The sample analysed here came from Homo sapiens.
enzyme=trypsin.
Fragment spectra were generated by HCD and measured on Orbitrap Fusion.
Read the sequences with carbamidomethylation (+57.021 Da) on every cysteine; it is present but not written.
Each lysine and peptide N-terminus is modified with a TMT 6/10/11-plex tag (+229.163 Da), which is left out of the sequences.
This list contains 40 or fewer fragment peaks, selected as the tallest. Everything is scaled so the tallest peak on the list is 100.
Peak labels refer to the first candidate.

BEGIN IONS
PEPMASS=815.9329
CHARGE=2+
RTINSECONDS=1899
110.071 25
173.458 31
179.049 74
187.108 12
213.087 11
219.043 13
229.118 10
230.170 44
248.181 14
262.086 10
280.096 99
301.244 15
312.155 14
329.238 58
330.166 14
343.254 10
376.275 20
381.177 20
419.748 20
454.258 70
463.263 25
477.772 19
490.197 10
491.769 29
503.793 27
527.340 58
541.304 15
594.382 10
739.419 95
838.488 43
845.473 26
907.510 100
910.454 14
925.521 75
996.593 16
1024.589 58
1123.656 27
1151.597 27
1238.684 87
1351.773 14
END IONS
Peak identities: 179.049 = y1 +C, 280.096 = y2 +T, 329.238 = b1 +V, 527.340 = b3 +PT, 739.419 = b5 +PD, 838.488 = b6 +V, 925.521 = b7 +S, 1024.589 = b8 +V, 1123.656 = b9 +V, 1238.684 = b10 +D, 1351.773 = b11 +L, 262.086 = y2-H2O, 490.197 = y4-H2O, 907.510 = b7-H2O, 301.244 = a1, 996.593 = a8, 187.108 = internal VS, 213.087 = internal PD, 229.118 = internal DL, 312.155 = internal PDV, 330.166 = internal DLT, 230.170 = cleaved tag
Peptide call: VPTPDVSVVDLTC
Assignment confidence: 99%
Elemental formula: C68[13C]4H120N15[15N]O24S
Calculated mass: 1629.8487 Da
Precursor mass error: +1.6 ppm
Share of listed intensity explained: 69%
Cleavages seen: 10 of 12
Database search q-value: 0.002
Protein: Glyceraldehyde-3-phosphate dehydrogenase, testis-specific (GAPDHS, O14556)
Species: Homo sapiens
Observed mass: 1629.851 Da
Residues whose order the peaks leave open: P2-T3, P4-D5